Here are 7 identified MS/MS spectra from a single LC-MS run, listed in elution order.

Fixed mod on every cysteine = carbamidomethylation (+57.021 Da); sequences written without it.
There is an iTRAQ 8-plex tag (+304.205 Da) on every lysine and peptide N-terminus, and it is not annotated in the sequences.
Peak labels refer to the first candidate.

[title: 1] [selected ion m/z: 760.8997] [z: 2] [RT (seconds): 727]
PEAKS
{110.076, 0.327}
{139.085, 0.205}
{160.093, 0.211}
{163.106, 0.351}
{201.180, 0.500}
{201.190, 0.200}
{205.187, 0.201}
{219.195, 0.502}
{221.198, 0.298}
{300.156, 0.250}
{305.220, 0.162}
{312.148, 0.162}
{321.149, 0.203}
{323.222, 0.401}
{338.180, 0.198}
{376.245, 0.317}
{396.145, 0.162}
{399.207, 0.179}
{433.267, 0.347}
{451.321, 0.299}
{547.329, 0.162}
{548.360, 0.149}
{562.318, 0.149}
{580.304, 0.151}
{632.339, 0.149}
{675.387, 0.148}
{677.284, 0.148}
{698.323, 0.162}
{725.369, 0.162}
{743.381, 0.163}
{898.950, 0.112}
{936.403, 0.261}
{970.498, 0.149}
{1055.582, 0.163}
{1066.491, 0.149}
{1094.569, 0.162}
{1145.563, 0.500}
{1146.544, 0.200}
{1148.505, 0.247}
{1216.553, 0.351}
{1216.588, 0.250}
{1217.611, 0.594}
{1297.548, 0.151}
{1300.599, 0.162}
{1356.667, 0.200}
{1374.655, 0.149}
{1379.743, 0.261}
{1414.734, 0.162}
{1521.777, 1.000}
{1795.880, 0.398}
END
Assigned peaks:
* 338.180 = y(2) +YR
* 580.304 = y(4) +EI
* 1145.563 = y(9)
* 376.245 = b(1) +A
* 433.267 = b(2) +G
* 562.318 = b(3) +E
* 675.387 = b(4) +L
* 321.149 = y(2)-17
Possible identities:
- AGELHEEIYR (very likely)
Modified residues: only the fixed ones
Molecular formula: C60[13C]7H105N18[15N]O21
Monoisotopic mass: 1519.7938 Da
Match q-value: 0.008

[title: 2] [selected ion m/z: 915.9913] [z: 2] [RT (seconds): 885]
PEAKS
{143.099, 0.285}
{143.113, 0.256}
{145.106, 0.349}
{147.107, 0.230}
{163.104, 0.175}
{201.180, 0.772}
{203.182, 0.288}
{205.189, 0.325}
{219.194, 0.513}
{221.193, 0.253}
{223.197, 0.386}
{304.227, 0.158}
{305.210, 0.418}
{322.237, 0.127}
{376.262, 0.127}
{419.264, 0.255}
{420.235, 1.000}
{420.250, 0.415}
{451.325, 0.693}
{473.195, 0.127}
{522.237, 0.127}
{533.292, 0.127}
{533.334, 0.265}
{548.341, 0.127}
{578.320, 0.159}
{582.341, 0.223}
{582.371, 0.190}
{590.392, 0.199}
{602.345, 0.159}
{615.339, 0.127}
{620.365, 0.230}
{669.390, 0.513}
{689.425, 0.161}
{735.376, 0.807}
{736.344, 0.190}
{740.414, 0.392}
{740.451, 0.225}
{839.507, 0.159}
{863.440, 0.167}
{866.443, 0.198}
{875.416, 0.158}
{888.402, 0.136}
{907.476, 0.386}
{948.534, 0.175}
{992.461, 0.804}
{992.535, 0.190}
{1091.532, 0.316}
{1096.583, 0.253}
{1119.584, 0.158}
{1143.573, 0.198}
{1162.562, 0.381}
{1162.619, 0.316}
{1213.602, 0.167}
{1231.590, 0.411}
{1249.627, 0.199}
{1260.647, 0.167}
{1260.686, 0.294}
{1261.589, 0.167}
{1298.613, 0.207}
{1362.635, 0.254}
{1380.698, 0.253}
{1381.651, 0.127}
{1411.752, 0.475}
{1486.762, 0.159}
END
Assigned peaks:
* 451.325 = y(1) +K
* 669.390 = y(3) +SM
* 740.414 = y(4) +A
* 839.507 = y(5) +V
* 420.250 = y(5)^2
* 1096.583 = y(7) +EQ
* 1411.752 = y(10) +LSD
* 420.235 = b(1) +D
* 533.334 = b(2) +L
* 620.365 = b(3) +S
* 735.376 = b(4) +D
* 1091.532 = b(7) +EQV
* 1249.627 = b(9) +AS
* 602.345 = b(3)-18
* 1231.590 = b(9)-18
* 1362.635 = b(10)-18
* 907.476 = parent-17^2
* 305.210 = whole tag
Possible identities:
- DLSDEQVASMK (near certain)
Modified residues: only the fixed ones
Molecular formula: C63[13C]14H131N19[15N]2O27S
Monoisotopic mass: 1829.9654 Da
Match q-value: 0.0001

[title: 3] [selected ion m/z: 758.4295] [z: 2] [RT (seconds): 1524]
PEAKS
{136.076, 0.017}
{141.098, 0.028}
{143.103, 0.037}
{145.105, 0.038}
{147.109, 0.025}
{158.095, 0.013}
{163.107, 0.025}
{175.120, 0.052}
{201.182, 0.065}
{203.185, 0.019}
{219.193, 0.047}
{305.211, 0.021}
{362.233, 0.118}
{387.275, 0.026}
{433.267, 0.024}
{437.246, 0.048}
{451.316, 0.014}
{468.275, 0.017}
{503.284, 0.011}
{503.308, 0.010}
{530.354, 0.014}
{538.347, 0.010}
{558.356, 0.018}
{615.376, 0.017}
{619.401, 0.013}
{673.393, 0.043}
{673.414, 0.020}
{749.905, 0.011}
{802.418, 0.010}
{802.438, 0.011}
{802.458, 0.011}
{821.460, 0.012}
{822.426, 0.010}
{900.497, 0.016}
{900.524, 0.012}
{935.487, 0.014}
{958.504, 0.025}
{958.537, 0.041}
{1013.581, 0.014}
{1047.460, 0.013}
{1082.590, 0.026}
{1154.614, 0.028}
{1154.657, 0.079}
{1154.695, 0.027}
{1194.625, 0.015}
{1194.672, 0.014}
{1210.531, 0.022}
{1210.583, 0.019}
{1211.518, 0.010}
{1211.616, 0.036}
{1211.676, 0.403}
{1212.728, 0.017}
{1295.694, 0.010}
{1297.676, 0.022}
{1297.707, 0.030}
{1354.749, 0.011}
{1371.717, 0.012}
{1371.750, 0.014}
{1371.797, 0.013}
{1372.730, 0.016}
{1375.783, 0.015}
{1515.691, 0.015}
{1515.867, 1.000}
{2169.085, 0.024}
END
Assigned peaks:
* 175.120 = y(1) +R
* 503.284 = y(4) +LTN
* 673.393 = y(6) +GL
* 802.438 = y(7) +E
* 958.537 = y(9) +GV
* 1154.657 = y(11) +PV
* 362.233 = b(1) +G
* 558.356 = b(3) +PV
* 615.376 = b(4) +G
* 900.497 = b(7) +VEG
* 1013.581 = b(8) +L
* 158.095 = y(1)-17
* 530.354 = a(3)
* 1515.867 = parent
* 305.211 = whole tag
Possible identities:
- GPVGVEGLLTNR (near certain)
Modified residues: only the fixed ones
Molecular formula: C59[13C]7H114N19[15N]O20
Monoisotopic mass: 1514.8723 Da
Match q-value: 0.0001

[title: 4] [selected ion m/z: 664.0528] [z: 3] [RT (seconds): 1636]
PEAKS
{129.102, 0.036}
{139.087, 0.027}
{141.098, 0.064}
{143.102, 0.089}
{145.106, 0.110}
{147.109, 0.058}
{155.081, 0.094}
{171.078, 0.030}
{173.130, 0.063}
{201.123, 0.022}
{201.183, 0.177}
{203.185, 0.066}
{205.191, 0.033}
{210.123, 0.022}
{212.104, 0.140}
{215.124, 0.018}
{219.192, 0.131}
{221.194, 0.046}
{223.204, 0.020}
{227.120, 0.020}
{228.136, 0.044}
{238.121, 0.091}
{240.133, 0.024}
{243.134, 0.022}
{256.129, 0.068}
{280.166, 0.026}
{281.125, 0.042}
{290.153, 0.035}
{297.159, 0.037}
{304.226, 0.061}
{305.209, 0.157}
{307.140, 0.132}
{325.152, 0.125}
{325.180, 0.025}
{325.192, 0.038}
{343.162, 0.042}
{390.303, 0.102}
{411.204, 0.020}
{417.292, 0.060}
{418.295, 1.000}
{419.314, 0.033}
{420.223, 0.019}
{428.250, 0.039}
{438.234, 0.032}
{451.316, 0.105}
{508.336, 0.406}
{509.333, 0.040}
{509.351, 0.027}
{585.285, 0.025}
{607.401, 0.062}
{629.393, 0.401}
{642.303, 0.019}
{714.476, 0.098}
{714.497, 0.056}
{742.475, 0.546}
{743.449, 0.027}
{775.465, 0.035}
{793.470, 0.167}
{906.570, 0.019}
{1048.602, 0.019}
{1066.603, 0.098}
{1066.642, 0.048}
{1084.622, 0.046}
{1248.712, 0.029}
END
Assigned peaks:
* 451.316 = y(1) +K
* 508.336 = y(2) +G
* 607.401 = y(3) +V
* 793.470 = y(5) +EG
* 906.570 = y(6) +I
* 1248.712 = y(10)
* 418.295 = b(1) +L
* 629.393 = b(3) +PN
* 742.475 = b(4) +L
* 1084.622 = b(8)
* 775.465 = y(5)-18
* 1066.603 = b(8)-18
* 390.303 = a(1)
* 714.476 = a(4)
* 155.081 = internal PG
* 173.130 = internal SI-28
* 201.123 = internal SI
* 212.104 = internal PN
* 228.136 = internal NL
* 243.134 = internal IE
* 256.129 = internal PGT
* 343.162 = internal PGTS
* 585.285 = internal PGTSIE
Possible identities:
- LPNLPGTSIEGVGK (near certain)
Modified residues: only the fixed ones
Molecular formula: C75[13C]14H152N22[15N]2O26
Monoisotopic mass: 1989.1720 Da
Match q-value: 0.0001

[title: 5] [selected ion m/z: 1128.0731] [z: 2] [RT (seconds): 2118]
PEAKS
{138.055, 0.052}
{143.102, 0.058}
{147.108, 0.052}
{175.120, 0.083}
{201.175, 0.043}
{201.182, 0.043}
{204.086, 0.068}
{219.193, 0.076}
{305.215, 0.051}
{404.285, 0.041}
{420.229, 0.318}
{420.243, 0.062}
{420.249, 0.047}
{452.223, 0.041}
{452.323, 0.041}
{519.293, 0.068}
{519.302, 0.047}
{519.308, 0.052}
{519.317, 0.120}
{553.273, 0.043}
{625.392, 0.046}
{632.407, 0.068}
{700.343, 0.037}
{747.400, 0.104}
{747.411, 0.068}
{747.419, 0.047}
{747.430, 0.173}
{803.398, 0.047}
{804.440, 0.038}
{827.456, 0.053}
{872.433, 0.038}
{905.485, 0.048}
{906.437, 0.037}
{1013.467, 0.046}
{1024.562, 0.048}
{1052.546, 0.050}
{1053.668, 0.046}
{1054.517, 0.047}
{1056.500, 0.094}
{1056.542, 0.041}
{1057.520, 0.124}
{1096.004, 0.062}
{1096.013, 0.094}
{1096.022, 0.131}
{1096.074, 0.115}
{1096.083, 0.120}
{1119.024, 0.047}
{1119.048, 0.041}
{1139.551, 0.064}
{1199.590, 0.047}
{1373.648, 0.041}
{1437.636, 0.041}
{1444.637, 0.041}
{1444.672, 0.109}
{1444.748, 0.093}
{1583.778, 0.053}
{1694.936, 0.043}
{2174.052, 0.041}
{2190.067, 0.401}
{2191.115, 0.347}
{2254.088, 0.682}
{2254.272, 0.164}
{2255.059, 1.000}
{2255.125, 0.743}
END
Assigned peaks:
* 175.120 = y(1) +R
* 452.223 = y(4) +GGY
* 553.273 = y(5) +T
* 700.343 = y(6) +F
* 872.433 = y(8) +TA
* 1056.500 = y(10) +PS
* 420.243 = b(1) +D
* 519.308 = b(2) +V
* 747.419 = b(4) +LD
* 804.440 = b(5) +G
* 905.485 = b(6) +T
* 1052.546 = b(7) +F
* 1199.590 = b(8) +M[Oxidation]
* 1139.551 = y(11)-64
* 1024.562 = a(7)
* 1119.048 = parent-18^2
* 305.215 = whole tag
Possible identities:
- DVLDGTFM[Oxidation]PSTAFTGGYR (very likely)
Modified residues: oxidation on M8
Molecular formula: C93[13C]7H151N24[15N]O32S
Monoisotopic mass: 2254.0883 Da
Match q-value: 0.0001

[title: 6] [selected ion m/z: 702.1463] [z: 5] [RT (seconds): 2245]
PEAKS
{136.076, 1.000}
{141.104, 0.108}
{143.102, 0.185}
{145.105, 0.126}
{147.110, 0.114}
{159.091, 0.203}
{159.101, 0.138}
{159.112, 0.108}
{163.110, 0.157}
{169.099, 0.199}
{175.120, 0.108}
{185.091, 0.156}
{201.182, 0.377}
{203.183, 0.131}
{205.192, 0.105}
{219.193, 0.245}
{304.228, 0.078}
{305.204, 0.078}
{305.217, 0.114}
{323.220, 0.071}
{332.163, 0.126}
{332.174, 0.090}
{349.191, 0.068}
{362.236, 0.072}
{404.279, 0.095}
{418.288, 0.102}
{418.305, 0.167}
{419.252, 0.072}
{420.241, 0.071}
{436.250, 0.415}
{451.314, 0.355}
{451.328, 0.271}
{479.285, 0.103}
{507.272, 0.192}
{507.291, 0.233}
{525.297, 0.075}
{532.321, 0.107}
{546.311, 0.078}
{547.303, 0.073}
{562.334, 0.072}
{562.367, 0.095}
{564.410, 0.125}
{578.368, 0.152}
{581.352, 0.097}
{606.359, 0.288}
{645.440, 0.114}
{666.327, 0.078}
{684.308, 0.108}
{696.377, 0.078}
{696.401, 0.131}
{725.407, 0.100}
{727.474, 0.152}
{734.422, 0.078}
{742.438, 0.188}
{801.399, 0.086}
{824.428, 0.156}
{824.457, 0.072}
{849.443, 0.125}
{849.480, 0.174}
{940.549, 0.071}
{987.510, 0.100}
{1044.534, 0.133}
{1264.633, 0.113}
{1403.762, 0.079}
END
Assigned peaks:
* 451.314 = y(1) +K
* 742.438 = y(3) +YQ
* 436.250 = b(1) +M
* 507.291 = b(2) +A
* 606.359 = b(3) +V
* 734.422 = b(4) +Q
* 849.443 = b(5) +D
* 725.407 = y(3)-17
* 578.368 = a(3)
* 332.163 = internal YPA
* 136.076 = immonium Y
Possible identities:
- MAVQDPSYPAYVDSSVIMGQTGYYQK (very likely)
Modified residues: only the fixed ones
Molecular formula: C143[13C]14H240N36[15N]2O48S2
Monoisotopic mass: 3505.7359 Da
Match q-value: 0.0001

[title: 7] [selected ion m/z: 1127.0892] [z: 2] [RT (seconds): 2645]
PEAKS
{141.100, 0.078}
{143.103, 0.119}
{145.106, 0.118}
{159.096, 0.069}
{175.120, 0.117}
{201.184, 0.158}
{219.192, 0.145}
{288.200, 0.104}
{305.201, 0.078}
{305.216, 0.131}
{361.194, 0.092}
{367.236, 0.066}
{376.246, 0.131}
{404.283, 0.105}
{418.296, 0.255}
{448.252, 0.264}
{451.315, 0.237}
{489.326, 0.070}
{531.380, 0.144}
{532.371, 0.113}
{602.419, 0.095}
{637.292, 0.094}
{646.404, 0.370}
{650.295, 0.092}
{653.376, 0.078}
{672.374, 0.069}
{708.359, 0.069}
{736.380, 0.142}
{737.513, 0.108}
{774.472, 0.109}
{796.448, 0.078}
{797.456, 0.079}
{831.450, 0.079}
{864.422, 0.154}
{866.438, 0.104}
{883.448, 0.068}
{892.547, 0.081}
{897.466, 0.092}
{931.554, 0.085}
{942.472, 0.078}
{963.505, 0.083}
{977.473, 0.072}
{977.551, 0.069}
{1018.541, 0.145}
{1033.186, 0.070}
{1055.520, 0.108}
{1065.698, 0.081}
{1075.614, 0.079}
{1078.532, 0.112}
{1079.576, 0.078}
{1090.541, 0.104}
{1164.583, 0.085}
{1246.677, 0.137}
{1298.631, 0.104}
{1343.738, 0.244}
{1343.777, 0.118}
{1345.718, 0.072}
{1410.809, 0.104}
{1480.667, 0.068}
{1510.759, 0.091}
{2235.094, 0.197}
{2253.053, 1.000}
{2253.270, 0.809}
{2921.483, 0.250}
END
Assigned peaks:
* 175.120 = y(1) +R
* 448.252 = y(4) +SVS
* 418.296 = b(1) +L
* 531.380 = b(2) +I
* 646.404 = b(3) +D
* 774.472 = b(4) +Q
* 1018.541 = b(6)-17
Possible identities:
- LIDQFNEYYISDSVSR (very likely)
Modified residues: only the fixed ones
Molecular formula: C94[13C]7H153N24[15N]O33
Monoisotopic mass: 2252.1268 Da
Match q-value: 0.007
Likely co-fragmented peptide: KEQVFSTYSDNQPGVLIQVFEGER (3+), giving y(5) 637.292, y(7) 864.422, y(11) 1246.677, y(12) 1343.738

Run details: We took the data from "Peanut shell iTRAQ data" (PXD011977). Species: Arachis hypogaea. Recorded for this sample: run type: fraction series; material: shell; extract: high-pH reversed-phase peptide fraction; itraq channels: mixed treatment conditions. For digestion, trypsin was used. Mass spectrometer: TripleTOF 5600.